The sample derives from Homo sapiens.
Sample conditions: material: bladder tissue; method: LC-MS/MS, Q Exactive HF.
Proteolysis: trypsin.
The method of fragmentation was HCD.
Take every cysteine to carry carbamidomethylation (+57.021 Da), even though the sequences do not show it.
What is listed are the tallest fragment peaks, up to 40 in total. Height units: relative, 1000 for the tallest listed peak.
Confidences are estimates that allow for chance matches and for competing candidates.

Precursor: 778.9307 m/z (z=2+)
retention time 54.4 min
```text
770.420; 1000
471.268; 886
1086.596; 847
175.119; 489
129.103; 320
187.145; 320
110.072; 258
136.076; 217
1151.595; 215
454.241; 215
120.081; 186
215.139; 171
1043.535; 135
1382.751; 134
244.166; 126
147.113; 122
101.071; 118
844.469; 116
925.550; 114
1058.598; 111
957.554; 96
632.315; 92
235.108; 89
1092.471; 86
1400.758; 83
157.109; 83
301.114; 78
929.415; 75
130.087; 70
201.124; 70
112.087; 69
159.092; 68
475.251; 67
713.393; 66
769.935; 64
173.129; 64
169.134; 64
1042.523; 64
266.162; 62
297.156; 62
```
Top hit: RAFQELVLEPAQR (prob. 0.99)
Formula: C69H113N21O20 | Precursor error: -0.1 ppm | Matched intensity: 63% | Cleavages seen: 6 of 12 | Neutral mass: 1555.847 Da
Assigned peaks: precursor-NH3^2 = 770.420, y4 = 471.268, b9 = 1086.596, y1 = 175.119, y4-NH3 = 454.241, immonium F = 120.081, b12 = 1382.751, immonium Q = 101.071, b7 = 844.469, y8 = 925.550, a9 = 1058.598, b8 = 957.554, b5 = 632.315, y12 = 1400.758, y1-H2O = 157.109, immonium R-NH3 = 112.087, y6 = 713.393, int(PAQ) = 297.156